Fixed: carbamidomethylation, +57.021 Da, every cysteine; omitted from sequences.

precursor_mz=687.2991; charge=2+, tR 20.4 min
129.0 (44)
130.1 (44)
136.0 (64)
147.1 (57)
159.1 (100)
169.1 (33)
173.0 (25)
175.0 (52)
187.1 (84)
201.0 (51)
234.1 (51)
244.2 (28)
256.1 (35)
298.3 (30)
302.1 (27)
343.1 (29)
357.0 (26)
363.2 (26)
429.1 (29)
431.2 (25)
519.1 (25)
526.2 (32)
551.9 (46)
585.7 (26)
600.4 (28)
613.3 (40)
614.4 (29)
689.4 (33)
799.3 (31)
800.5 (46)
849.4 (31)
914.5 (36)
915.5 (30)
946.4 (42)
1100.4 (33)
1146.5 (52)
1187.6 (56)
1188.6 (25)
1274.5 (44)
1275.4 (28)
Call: VSSGEDWSYESK (0.99)
Mods: none; Chemical formula: C59H84N14O24; Monoisotopic mass: 1372.5783 Da; Bond coverage: 10 of 11; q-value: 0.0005; Protein match: Beta-mannosidase (MANBA, A0A0B8RZE3); Protein positions: 451-462; Organism: Sus scrofa; Order not fixed by the main ion series: G4-E5
Fragment ions:
mz,ion
147.1,y1 +K
234.1,y2 +S
363.2,y3 +E
526.2,y4 +Y
613.3,y5 +S
799.3,y6 +W
914.5,y7 +D
1100.4,y9 +GE
1187.6,y10 +S
1274.5,y11 +S
187.1,b2 +VS
129.0,y1-H2O
130.1,y1-NH3
169.1,b2-H2O
256.1,b3-H2O
136.0,imm(Y)
1188.6,y10 13C
1275.4,y11 13C

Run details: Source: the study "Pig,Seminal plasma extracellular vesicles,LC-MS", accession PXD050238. This sample is of Sus scrofa domesticus origin. Recorded for this sample: strain: Yorkshire; material: seminal plasma extracellular vesicles; extract: ultracentrifugation-isolated vesicles, urea lysis, FASP trypsin digest. Proteins were digested with trypsin. Instrument = Orbitrap Fusion; fragmentation = HCD. Fragment tolerance: 0.5 m/z.